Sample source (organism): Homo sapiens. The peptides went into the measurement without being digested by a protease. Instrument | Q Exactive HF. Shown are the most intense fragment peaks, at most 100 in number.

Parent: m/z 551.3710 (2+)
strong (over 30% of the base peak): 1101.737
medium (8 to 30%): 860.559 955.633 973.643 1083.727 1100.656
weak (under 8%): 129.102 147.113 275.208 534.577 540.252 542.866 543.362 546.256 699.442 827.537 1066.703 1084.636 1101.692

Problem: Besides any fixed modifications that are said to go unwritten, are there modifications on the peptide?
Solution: No, none to report.

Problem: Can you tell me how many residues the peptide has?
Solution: 9 residues in total.

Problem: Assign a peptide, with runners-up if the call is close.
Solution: KLSEKLKKK [strong]

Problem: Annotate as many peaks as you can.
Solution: {"y1": 147.11, "y2": 275.21, "y7": 860.56, "y8": 973.64, "b6": 699.44, "b7": 827.54, "b8": 955.63, "y1-H2O": 129.10, "precursor": 1101.74}

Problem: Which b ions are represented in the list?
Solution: b6, b7 and b8.